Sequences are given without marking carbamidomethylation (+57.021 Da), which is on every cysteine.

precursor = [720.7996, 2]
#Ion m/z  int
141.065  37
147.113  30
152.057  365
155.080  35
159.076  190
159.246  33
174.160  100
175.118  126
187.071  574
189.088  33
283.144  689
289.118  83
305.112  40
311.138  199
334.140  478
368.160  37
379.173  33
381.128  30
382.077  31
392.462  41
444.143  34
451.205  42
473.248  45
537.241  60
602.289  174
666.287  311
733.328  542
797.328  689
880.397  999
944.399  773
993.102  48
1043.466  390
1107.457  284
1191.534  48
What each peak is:
159.076 a2
175.118 y1
187.071 b2
283.144 int FY-28
311.138 int FY
334.140 b3
473.248 y4-64
537.241 y4
602.289 y5-64
666.287 y5
733.328 y6-64
797.328 y6
880.397 y7-64
944.399 y7
1043.466 y8-64
1107.457 y8
What it could be:
#1 GEFYFMEM[Oxidation]NTR (prob. 99%)
Modified residues: oxidation on M8; Formula: C63H89N15O20S2; Calculated monoisotopic mass: 1439.5850 Da; Precursor error: -0.2 ppm; Explained intensity: 86%; Source protein: Methylcrotonoyl-CoA carboxylase subunit alpha, mitochondrial (mccc-1, O45430); Organism: Caenorhabditis elegans; Neutral mass: 1439.585 Da; Residues the ladder does not order: G1-E2, M8-T10

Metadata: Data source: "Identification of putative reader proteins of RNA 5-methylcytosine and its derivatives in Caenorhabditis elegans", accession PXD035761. The specimen is from Caenorhabditis elegans. Sample details: material: whole worm lysate, RNA bait pulldown; time: gravid adult; medium: NGM plates with E. coli HB101. Proteolysis was carried out with trypsin. These spectra were measured on Q Exactive. Note that fragments of known charge are reported as if singly charged.